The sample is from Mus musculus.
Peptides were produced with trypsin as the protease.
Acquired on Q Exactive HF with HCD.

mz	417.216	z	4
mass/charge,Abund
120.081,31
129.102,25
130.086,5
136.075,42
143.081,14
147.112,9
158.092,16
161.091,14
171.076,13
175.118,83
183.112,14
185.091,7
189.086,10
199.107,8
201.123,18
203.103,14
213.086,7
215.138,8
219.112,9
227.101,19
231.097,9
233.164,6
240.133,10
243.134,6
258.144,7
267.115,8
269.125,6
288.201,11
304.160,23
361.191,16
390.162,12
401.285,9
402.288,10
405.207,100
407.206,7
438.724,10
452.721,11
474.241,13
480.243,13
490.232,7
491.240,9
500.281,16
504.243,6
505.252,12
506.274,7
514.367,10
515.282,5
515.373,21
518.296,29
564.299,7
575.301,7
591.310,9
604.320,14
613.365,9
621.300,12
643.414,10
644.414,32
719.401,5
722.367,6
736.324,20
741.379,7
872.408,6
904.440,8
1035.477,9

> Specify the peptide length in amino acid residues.
Residue count: 13.

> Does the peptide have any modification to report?
None to report.

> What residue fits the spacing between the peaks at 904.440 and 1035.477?
The two peaks differ by 131.037; this matches methionine (M), residue mass 131.040.

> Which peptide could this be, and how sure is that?
KEKEPEYMLLTER (confidence 99%)

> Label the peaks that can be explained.
405.207 y3, 175.118 y1, 136.075 imm. Y, 518.296 y4, 304.160 y2, 227.101 EP internal, 158.092 y1-NH3, 500.281 y4-H2O, 203.103 TE-CO internal, 390.162 PEY internal, 452.721 b7++, 240.133 b2-H2O, 231.097 TE internal, 613.365 y5-H2O, 1035.477 b8, 199.107 EP-CO internal, 904.440 b7, 215.138 LT internal, 258.144 b2, 213.086 TE-H2O internal, 741.379 b6, 515.282 b4